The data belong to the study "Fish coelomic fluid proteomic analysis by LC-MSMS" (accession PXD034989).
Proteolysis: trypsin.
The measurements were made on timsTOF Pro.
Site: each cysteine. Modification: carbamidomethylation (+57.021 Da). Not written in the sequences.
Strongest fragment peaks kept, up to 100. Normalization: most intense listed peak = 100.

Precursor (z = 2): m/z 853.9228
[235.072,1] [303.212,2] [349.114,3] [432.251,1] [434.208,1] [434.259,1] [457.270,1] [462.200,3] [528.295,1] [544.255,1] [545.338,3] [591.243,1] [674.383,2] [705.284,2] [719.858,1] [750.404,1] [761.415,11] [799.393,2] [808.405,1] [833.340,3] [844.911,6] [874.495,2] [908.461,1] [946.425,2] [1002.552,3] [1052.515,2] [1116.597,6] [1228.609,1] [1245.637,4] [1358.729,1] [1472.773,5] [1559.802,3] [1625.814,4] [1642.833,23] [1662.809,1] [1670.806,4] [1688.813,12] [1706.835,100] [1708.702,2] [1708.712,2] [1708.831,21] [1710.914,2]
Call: M[Oxidation]SNLENQISEIEKR
ID confidence: 99%
Close rivals: n/a
Modifications: oxidation on M1; Formula: C69H119N21O27S; Monoisotopic mass: 1705.8305 Da; Bonds covered: 12 of 13; Source protein: Leucine-rich repeat-containing protein DDB_G0290503 isoform X1 (LOC106569441, A0ABM3CUI0); Position in protein: 650-663; Precursor neutral mass: 1705.831 Da; Order not fixed by the main ion series: K13-R14
Fragment ions:
* 235.072 = b(2)
* 303.212 = y(2)
* 349.114 = b(3)
* 432.251 = y(3)
* 462.200 = b(4)
* 545.338 = y(4)
* 591.243 = b(5)
* 674.383 = y(5)
* 705.284 = b(6)
* 761.415 = y(6)
* 833.340 = b(7)
* 844.911 = prec-18^2
* 874.495 = y(7)
* 946.425 = b(8)
* 1002.552 = y(8)
* 1116.597 = y(9)
* 1228.609 = y(10)-17
* 1245.637 = y(10)
* 1358.729 = y(11)
* 1472.773 = y(12)
* 1559.802 = y(13)
* 1706.835 = prec